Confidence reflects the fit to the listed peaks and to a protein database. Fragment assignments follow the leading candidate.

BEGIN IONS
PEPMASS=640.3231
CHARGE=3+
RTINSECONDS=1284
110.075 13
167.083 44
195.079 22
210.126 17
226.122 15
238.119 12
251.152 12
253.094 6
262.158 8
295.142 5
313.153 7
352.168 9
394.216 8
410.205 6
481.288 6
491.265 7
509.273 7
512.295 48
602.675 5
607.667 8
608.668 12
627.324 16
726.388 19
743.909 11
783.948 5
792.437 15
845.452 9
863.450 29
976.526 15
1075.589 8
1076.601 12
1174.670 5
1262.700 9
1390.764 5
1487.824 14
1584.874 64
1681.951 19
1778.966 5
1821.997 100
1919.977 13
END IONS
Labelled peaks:
512.295,y4+
627.324,y5+ +D
726.388,y6+ +V
863.450,y7+ +H
976.526,y8+ +L
1075.589,y9+ +V
1174.670,y10+ +V
743.909,y13++ +PQS
792.437,y14++ +P
238.119,b3-H3PO4+
845.452,b9-H3PO4+
607.667,prec-H3PO4+++
295.142,int PQS-H2O
313.153,int PQS
410.205,int PPQS
509.273,int PPQSV
What it could be:
1. AS(ph)PPPQSVVLHVDHLSR: very strong
Modifications: phosphorylation on S2 | Matched intensity: 34%

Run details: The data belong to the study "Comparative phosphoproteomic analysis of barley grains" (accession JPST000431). Sample details: organism: Hordeum vulgare; material: seed embryo; extract: phosphopeptide enrichment (HAMMOC). Enzyme: trypsin. Acquisition instrument: TripleTOF 5600.